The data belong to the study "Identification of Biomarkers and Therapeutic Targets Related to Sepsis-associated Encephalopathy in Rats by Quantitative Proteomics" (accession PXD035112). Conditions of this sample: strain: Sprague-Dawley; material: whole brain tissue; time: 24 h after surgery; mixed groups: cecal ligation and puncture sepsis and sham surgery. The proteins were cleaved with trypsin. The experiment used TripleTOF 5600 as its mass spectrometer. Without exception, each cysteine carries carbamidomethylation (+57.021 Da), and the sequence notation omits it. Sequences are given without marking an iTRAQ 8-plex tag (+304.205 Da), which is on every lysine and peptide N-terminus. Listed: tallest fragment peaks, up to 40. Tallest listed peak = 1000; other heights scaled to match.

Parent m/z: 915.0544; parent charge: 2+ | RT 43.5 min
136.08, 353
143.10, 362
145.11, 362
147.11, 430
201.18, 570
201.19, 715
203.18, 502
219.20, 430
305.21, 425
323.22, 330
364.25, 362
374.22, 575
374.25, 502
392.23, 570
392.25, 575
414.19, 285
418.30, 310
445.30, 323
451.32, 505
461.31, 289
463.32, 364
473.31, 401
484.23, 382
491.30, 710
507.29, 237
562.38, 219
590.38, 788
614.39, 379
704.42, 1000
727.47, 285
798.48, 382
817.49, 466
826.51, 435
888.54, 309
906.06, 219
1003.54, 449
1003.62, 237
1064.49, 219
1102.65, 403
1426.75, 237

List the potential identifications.
SVVNLADVIYK - 0.99

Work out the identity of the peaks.
451.32 y1; 614.39 y2; 727.47 y3; 392.25 b1; 491.30 b2; 590.38 b3; 704.42 b4; 888.54 b6; 1102.65 b8; 473.31 b2-H2O; 364.25 a1; 463.32 a2; 562.38 a3; 906.06 p-H2O++; 136.08 immonium Y; 305.21 cleaved tag

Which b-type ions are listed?
b1, b2, b3, b4, b6 and b8.

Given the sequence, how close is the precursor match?
Theoretical m/z 915.0533; mass error +1.3 ppm.

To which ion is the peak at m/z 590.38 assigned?
m/z 590.38, ion b3, the first 3 residues (SVV), charge 1+.